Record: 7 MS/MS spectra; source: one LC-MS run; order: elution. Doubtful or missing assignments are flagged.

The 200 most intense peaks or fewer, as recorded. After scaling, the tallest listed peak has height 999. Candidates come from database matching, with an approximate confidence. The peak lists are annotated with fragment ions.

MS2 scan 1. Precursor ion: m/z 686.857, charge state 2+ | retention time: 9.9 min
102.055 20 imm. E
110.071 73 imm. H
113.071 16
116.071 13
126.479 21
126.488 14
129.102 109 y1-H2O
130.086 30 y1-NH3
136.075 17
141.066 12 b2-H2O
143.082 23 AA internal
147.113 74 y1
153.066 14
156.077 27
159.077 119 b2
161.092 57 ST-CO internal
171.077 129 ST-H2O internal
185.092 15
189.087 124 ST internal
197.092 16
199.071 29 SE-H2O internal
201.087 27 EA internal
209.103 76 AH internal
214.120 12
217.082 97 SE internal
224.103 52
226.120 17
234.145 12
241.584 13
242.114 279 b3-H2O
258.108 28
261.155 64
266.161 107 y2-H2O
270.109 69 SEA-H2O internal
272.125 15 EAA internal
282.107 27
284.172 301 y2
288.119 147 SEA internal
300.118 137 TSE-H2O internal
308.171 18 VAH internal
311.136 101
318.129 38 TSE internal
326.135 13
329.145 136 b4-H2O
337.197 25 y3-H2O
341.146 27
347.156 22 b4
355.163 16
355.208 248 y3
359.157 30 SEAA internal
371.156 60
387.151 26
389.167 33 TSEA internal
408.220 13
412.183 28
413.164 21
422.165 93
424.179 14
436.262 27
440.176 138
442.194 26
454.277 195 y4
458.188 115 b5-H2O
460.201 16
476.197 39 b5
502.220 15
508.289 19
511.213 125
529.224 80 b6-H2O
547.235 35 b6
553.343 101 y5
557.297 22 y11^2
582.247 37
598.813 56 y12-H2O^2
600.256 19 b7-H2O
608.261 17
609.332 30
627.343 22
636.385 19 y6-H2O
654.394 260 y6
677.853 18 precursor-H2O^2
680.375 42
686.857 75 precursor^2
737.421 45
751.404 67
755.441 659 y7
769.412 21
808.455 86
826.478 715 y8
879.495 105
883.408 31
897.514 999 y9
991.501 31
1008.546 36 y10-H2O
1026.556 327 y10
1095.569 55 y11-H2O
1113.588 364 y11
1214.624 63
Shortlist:
  ASTSEAATTVVAHK (prob. 0.99)
Formula: C57H97N17O22; Matched intensity: 79%; Bond coverage: 12 of 13; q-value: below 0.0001; Measured neutral mass: 1371.699 Da

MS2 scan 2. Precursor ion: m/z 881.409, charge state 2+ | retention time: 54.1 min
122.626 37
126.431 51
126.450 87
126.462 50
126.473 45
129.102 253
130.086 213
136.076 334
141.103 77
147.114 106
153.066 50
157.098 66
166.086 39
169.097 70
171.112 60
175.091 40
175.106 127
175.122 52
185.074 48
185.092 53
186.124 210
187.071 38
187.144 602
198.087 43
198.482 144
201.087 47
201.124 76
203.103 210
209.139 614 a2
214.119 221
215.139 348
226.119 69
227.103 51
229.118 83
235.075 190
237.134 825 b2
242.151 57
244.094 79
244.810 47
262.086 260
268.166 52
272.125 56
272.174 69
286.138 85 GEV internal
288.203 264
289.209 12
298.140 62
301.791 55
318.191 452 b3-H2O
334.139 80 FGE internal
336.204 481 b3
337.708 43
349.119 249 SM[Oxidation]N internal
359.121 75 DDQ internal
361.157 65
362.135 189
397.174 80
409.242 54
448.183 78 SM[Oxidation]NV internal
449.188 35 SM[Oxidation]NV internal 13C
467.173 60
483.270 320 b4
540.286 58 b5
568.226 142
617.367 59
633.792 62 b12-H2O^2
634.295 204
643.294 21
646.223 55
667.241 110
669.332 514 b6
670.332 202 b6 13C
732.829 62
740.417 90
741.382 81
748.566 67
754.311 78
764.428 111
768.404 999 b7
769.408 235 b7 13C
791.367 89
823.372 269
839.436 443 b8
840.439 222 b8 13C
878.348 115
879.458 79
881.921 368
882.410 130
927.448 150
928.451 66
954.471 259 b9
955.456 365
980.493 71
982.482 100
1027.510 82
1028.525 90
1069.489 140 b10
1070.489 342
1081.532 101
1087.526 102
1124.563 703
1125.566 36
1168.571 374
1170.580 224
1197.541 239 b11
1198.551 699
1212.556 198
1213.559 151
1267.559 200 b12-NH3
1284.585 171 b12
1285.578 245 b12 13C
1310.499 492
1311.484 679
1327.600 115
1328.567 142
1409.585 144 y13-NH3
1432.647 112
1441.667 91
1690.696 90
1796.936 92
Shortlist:
  HVVFGEVADDQSM[Oxidation]NVV (prob. 0.99)
Formula: C75H116N20O27S; Matched intensity: 36%; Bond coverage: 11 of 15; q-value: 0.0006; Measured neutral mass: 1760.803 Da

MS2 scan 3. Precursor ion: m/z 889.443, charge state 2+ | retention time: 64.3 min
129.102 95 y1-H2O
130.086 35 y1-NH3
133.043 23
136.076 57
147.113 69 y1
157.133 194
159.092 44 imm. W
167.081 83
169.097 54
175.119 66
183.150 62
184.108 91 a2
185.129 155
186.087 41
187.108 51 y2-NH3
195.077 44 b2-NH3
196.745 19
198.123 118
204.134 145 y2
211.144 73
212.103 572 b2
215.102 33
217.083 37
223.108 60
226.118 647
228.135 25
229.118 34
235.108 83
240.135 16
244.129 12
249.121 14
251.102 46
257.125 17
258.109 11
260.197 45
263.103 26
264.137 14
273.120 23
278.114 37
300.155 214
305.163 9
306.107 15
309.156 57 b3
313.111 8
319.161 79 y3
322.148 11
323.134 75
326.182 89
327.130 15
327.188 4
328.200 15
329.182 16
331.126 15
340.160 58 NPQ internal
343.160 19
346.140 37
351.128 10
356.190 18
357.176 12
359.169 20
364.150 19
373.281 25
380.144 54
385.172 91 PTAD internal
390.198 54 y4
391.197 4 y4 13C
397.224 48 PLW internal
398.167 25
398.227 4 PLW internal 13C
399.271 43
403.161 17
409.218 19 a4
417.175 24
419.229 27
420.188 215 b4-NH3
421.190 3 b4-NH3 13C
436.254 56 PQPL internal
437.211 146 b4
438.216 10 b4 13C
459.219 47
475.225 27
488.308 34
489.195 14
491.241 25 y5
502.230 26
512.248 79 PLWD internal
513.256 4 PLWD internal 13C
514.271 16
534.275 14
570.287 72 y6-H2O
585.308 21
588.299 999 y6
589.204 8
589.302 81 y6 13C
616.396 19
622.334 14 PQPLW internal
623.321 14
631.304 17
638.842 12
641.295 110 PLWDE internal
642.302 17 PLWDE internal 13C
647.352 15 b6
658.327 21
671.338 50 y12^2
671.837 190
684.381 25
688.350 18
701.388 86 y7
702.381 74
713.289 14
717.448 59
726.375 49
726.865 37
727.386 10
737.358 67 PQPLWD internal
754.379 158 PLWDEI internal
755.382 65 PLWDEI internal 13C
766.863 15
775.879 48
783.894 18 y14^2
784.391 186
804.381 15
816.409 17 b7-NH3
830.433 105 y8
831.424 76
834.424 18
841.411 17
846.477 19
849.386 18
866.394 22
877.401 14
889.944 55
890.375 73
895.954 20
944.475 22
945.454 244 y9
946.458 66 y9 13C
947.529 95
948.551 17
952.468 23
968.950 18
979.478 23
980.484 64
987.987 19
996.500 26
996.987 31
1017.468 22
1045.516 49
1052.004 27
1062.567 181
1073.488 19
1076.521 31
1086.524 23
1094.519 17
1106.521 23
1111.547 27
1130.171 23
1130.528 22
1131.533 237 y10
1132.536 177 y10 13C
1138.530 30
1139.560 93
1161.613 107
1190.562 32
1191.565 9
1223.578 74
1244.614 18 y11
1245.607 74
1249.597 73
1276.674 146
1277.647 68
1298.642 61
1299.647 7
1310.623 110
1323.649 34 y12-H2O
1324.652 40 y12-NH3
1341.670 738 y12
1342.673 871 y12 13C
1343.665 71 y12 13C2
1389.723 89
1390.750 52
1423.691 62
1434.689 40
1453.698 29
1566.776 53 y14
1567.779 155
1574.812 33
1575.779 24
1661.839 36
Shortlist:
  PNPQPLWDEIPTADGK (prob. 0.98)
Formula: C80H120N20O26; Matched intensity: 50%; Bond coverage: 14 of 15; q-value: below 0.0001; Measured neutral mass: 1776.871 Da

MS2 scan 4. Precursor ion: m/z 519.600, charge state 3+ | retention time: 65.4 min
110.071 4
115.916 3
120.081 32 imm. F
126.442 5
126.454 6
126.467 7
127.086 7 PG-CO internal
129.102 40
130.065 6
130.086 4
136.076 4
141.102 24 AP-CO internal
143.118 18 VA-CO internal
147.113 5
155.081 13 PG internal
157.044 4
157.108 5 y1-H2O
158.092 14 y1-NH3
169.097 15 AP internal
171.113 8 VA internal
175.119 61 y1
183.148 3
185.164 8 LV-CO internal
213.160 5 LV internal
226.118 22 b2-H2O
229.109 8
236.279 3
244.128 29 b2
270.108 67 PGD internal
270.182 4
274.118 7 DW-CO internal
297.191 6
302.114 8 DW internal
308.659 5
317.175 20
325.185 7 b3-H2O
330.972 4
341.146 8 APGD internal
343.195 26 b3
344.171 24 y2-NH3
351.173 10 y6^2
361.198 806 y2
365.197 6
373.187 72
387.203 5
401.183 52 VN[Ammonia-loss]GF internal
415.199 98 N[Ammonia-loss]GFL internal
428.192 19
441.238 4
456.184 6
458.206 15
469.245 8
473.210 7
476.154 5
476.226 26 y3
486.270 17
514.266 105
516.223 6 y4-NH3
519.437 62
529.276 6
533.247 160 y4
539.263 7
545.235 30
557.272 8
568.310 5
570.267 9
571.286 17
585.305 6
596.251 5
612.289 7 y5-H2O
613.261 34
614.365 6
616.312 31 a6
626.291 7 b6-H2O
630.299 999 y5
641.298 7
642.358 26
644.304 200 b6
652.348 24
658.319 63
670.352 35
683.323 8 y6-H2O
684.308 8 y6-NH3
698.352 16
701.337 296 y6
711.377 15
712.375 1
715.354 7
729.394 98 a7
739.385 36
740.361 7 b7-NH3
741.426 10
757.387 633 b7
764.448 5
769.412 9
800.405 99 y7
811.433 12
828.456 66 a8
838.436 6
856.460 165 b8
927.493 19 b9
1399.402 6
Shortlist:
  DKVN[Ammonia-loss]GFLVAPGDWR (prob. 0.60)
Measured neutral mass: 1555.778 Da

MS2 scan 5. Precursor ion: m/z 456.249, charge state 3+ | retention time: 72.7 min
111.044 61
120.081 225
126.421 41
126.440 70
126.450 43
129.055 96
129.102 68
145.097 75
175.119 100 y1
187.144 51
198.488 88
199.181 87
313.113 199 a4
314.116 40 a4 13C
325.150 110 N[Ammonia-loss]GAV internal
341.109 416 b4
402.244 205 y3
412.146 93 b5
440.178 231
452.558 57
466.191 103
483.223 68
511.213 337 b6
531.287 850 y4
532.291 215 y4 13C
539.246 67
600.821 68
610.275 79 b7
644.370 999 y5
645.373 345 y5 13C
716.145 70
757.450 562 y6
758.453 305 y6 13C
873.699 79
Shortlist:
  ADN[Ammonia-loss]GAVVLLENLR (prob. 0.70)
Measured neutral mass: 1365.725 Da

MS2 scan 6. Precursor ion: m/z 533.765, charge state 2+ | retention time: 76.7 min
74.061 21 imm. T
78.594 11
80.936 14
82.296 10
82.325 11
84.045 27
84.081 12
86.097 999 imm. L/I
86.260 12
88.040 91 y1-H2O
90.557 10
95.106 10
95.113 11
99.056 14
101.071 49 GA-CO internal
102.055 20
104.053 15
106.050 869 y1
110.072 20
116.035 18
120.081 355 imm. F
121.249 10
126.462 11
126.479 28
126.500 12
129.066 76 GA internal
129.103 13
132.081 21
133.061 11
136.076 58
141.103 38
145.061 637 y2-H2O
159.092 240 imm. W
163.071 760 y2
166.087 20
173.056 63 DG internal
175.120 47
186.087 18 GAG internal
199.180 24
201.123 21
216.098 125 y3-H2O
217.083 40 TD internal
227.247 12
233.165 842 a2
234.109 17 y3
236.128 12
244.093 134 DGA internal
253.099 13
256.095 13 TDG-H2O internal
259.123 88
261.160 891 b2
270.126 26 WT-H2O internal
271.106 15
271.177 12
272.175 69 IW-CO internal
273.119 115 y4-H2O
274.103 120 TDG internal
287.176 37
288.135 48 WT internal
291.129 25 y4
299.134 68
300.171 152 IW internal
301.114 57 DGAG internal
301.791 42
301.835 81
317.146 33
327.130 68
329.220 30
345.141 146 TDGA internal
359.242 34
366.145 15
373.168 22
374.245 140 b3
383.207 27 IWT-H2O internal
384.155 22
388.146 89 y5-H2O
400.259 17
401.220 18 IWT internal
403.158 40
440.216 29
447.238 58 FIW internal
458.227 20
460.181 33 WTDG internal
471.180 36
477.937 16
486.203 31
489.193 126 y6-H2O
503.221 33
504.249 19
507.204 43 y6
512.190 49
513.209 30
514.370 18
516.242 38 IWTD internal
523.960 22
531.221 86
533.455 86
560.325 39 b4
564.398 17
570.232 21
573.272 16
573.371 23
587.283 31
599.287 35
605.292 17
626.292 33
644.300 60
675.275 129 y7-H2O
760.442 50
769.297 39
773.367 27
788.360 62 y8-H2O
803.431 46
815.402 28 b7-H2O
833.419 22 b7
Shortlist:
  IFIWTDGAGS (prob. 0.99)
Formula: C50H71N11O15; Matched intensity: 79%; Bond coverage: 7 of 9; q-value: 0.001; Measured neutral mass: 1065.515 Da

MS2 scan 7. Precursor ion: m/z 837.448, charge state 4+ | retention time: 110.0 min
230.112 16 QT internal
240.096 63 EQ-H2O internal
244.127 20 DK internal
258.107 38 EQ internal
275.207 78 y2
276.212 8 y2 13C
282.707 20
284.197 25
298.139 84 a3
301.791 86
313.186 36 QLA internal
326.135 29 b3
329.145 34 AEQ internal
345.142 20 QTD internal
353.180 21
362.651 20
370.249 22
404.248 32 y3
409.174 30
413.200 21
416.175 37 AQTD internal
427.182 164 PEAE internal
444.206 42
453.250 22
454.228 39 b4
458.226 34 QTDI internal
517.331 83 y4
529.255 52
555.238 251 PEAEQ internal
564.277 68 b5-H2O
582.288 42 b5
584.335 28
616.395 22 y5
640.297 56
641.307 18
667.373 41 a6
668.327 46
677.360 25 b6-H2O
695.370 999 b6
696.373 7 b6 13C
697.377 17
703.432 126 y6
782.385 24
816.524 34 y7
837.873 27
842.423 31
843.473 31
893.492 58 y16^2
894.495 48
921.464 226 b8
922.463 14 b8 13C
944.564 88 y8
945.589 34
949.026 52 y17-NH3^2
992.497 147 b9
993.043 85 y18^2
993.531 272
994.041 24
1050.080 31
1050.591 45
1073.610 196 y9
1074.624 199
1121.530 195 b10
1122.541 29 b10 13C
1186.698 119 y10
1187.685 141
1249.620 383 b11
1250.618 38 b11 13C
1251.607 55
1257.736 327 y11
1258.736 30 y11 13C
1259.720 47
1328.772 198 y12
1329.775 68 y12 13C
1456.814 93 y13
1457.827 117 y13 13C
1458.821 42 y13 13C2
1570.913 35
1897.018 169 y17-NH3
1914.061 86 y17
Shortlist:
  [Glu->pyro-Glu]-EVDKQLPEAEQLAQTDIQAAIEQLSVLEKK (prob. 0.75)
Measured neutral mass: 3345.763 Da

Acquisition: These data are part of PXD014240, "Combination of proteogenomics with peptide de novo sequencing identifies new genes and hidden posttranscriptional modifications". Sample from Sordaria macrospora. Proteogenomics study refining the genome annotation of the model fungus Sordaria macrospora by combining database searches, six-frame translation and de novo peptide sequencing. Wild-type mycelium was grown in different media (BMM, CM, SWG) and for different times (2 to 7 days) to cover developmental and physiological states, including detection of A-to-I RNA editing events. The sample: strain: R19027 (wild type); genotype: wild type; genome: PRJNA391581; material: mycelium; time: 7 days; medium: BMM liquid medium; method: trypsin digestion, pH 8. Proteolytic enzyme: trypsin.